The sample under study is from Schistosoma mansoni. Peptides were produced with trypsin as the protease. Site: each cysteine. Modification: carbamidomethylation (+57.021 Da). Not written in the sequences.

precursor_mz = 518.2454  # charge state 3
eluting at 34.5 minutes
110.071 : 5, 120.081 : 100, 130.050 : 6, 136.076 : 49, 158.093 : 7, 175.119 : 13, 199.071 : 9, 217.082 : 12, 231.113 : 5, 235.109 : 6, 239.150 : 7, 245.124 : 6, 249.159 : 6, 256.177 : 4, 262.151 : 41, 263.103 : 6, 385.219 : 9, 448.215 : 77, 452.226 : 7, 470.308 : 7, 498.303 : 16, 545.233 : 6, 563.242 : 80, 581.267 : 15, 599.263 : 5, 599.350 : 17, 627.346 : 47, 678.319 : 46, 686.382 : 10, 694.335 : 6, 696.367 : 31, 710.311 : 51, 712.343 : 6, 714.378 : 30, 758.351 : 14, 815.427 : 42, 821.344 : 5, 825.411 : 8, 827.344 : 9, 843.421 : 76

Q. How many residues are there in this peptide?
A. 13 residues in total.

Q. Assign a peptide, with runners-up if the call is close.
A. VRELESEFDGESR - 99%

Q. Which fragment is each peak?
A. y1+ 175.119, y2+ 262.151, y4+ 448.215, y5+ 563.242, y6+ 710.311, b2+ 256.177, b3+ 385.219, b4+ 498.303, b5+ 627.346, b6+ 714.378, b7+ 843.421, y1-NH3+ 158.093, y2-NH3+ 245.124, y5-H2O+ 545.233, y7-H2O+ 821.344, b2-NH3+ 239.150, b2-NH3++ 120.081, b6-H2O+ 696.367, b7-H2O+ 825.411, a4+ 470.308, a5+ 599.350, a6+ 686.382, a7+ 815.427, ES-H2O internal 199.071, ES internal 217.082, FD-CO internal 235.109, FD internal 263.103

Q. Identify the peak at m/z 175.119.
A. Ion y1+ is the peak at m/z 175.119: the last residue (R), charge 1+.

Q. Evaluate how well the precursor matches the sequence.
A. Theoretical m/z = 518.2461, thus error = -1.4 ppm.

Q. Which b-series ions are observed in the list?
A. b2, b3, b4, b5, b6 and b7.

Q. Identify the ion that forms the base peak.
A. The signal at m/z 120.081 is annotated b2-NH3++: the first 2 residues (VR), charge 2+ after loss of ammonia.